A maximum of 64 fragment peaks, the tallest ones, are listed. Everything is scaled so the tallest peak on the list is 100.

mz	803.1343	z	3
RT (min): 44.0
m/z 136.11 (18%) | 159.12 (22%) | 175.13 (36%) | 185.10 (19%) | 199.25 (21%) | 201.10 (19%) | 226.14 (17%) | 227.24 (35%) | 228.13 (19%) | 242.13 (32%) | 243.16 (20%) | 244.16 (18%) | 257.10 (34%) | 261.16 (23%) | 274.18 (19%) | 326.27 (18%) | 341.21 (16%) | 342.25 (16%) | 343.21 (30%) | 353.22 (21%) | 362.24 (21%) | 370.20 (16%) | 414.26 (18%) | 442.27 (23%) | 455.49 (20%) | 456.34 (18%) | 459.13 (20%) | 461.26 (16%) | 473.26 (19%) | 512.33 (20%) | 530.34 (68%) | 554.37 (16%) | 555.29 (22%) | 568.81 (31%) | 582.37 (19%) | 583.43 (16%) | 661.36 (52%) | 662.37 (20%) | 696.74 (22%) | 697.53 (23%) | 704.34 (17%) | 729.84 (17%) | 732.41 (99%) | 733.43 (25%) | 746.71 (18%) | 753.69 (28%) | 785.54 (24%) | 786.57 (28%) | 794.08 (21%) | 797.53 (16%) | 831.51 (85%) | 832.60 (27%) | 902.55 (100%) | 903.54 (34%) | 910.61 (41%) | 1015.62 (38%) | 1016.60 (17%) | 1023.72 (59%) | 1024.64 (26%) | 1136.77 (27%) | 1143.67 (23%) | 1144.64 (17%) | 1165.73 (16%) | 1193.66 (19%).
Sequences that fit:
  ILVQQTLNILQQLAVAMGANIR | very strong
Formula: C106H187N31O30S
Calculated monoisotopic mass: 2406.3781 Da
Precursor error: +1.2 ppm
Protein: Cytoskeleton-associated protein 5 (Ckap5, A2AGT5)
Position in protein: 915-936
Organism: Mus musculus
Precursor neutral mass: 2406.381 Da
Explained peaks: 175.13 is y1 | 199.25 is a2 | 227.24 is b2 | 326.27 is b3 | 473.26 is y4 | 512.33 is y5-H2O or b9 2+ | 530.34 is y5 | 582.37 is b5 | 661.36 is y6 | 662.37 is y6 iso1 | 732.41 is y7 | 733.43 is y7 iso1 | 753.69 is b13 2+ | 831.51 is y8 | 832.60 is y8 iso1 | 902.55 is y9 | 903.54 is y9 iso1 | 910.61 is b8 | 1015.62 is y10 | 1016.60 is y10 iso1 | 1023.72 is b9 | 1024.64 is b9 iso1 | 1136.77 is b10 | 1143.67 is y11 | 1144.64 is y11 iso1

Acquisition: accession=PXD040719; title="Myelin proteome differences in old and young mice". Material from Mus musculus was analysed. Myelin isolated by sucrose gradient ultracentrifugation; SDS/DTT lysis, iodoacetamide alkylation, acetone precipitation, LysC/trypsin digestion, HLB desalting; nanoAcquity C18 nanoLC with Orbitrap Fusion Lumos, label-free DDA, MaxQuant iBAQ. Experimental condition: strain: C57BL/6J; material: sciatic nerve myelin fraction (pooled nerves); extract: myelin isolated by sucrose gradient ultracentrifugation. The digest was prepared with trypsin. Spectra were acquired by HCD fragmentation; the instrument was Orbitrap Fusion Lumos. Low-resolution MS/MS; allow 0.5 m/z on fragment masses.